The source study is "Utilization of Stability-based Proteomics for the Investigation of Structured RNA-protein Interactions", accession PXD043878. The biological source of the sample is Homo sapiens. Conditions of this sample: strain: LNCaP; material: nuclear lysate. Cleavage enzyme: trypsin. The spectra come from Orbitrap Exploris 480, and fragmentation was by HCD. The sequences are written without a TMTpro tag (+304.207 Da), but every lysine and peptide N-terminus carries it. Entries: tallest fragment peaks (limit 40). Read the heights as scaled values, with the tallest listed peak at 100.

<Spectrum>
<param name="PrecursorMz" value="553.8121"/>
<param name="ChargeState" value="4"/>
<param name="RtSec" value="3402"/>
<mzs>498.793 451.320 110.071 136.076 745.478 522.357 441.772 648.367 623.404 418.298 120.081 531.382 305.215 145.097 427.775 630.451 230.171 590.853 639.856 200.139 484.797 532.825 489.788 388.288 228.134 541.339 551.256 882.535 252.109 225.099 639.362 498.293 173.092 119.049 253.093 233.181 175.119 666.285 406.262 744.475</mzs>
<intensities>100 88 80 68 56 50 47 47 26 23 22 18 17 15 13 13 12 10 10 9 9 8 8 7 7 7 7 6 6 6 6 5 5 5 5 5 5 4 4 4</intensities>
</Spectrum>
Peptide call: LIVDHNIADYMTAK - 0.99
Calculated monoisotopic mass: 2211.2219 Da
Precursor error: -1.2 ppm
Explained intensity: 86%
Bond coverage: 11 of 13
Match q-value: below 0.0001
Protein: Pre-mRNA-processing-splicing factor 8 (PRPF8, Q6P2Q9)
Protein positions: 999-1012
Observed mass: 2211.219 Da
Order not fixed by the main ion series: I7-A8, Y10-M11
Assignments: 110.07 H immonium, 136.08 Y immonium, 145.10 int(TA-CO), 173.09 int(TA), 200.14 int(NI-CO), 225.10 int(DH-CO), 228.13 int(NI), 252.11 int(HN), 253.09 int(DH), 305.22 tag ion, 418.30 b1+, 441.77 b5++, 451.32 y1+, 489.79 b6-H2O++, 498.79 b6++, 522.36 y2+, 531.38 b2+, 590.85 b8++, 623.40 y3+, 630.45 b3+, 639.36 b9-H2O++, 639.86 b9-NH3++, 648.37 b9++, 745.48 b4+, 882.54 b5+